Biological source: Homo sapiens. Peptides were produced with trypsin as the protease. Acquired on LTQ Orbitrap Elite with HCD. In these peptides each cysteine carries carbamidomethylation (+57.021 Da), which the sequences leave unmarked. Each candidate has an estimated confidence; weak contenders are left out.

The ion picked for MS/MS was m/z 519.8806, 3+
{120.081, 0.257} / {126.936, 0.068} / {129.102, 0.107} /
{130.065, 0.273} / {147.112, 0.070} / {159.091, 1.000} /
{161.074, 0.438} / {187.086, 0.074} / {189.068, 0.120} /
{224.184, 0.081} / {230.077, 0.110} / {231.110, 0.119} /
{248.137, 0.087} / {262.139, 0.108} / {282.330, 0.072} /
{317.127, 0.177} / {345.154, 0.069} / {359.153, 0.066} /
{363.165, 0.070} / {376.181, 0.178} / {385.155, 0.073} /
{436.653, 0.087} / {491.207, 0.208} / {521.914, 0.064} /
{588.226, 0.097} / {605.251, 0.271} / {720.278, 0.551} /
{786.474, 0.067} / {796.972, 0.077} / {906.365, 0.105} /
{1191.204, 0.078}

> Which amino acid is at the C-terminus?
Lysine, written K.

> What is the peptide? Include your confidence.
1. GMQFSTWDNDNDK	99%

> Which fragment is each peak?
immonium W 159.091
y(6) 720.278
a(2) 161.074
y(5) 605.251
immonium F 120.081
y(4) 491.207
y(3) 376.181
b(3) 317.127
b(2) 189.068
DN internal 230.077
y(2) 262.139
y(1)-H2O 129.102
y(5)-NH3 588.226
QFS internal 363.165
y(1) 147.112
QFS-H2O internal 345.154
y(3)-NH3 359.153

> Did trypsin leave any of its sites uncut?
No missed sites.

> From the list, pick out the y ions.
y1, y2, y3, y4, y5 and y6.